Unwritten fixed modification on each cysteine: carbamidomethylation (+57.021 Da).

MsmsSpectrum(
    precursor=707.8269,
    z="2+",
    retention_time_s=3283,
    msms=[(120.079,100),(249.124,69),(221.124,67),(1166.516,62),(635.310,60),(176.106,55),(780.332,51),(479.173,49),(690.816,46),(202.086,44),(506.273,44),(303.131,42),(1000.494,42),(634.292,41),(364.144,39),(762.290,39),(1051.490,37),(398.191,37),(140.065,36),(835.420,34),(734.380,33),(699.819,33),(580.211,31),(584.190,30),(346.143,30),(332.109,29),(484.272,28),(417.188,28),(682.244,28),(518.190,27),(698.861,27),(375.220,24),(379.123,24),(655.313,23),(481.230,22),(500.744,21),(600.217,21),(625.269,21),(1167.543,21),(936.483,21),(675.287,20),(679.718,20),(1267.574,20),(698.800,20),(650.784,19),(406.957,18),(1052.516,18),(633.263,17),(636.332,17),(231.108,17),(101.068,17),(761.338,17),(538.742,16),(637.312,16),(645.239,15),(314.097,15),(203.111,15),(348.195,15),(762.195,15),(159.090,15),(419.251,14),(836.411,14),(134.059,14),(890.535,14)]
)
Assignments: {"506.273": "y4", "635.310": "y5 +E", "734.380": "y6 +V", "835.420": "y7 +T", "936.483": "y8 +T", "1051.490": "y9 +D", "1166.516": "y10 +D", "1267.574": "y11 +T", "634.292": "y11(2+)", "249.124": "b2 +FT", "364.144": "b3 +D", "479.173": "b4 +D", "580.211": "b5 +T", "780.332": "b7 +TV", "231.108": "b2-H2O", "346.143": "b3-H2O", "221.124": "a2", "120.079": "F immonium"}
Top hit: FTDDTTVEMSLR
Est. probability: 99%
PTMs: none; Chemical formula: C59H95N15O23S; Error: -3.8 ppm; Bonds covered: 8 of 11; Order not shown by the fragments: M9-R12

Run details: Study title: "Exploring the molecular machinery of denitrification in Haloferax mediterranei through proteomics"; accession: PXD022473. Sample from Haloferax mediterranei ATCC 33500. Sample conditions: strain: R-4 (ATCC 33500); material: membrane fraction (detergent micelles); genotype: wild type; treatment: anaerobic with 50 mM nitrate (denitrifying); time: 6 days anaerobic incubation; medium: 20% salt water with 0.5% yeast extract; extract: Triton X-100 solubilised membrane proteins; method: reversed-phase peptide LC, positive ESI QTOF, Auto MS/MS. Proteins were subjected to digestion with trypsin. Fragmented using CID.